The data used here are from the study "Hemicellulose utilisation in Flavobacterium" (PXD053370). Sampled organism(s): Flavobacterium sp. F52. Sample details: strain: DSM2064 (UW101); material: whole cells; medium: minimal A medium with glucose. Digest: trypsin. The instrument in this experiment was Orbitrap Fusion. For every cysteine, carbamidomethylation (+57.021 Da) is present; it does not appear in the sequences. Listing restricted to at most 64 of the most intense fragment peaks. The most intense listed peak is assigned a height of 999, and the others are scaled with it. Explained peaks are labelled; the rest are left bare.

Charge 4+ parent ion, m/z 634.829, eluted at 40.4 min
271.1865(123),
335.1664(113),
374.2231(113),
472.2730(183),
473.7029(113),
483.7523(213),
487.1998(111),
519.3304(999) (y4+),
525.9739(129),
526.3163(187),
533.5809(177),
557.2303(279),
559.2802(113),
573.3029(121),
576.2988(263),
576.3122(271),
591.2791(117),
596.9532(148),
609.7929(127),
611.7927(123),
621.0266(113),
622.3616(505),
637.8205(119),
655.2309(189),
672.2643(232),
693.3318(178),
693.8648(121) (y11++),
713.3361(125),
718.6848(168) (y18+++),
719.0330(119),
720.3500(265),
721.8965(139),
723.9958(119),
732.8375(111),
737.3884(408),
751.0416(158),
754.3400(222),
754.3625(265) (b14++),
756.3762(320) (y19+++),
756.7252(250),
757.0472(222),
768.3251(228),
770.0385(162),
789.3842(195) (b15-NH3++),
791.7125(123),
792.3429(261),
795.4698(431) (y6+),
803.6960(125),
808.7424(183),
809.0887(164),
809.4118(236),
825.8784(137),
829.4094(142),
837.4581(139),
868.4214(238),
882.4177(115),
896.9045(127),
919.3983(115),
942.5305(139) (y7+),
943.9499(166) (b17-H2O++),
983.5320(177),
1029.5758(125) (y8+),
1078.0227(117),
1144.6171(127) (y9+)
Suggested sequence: IGVISNSHDNIIEDSFYIPFKK 90%
PTMs: none; Chemical formula: C117H178N28O35; Matched intensity: 25%; Bonds covered: 8 of 21; Order not fixed by the main ion series: I1-V3, S5-I11, I12-E13, Y17-I18, P19-K22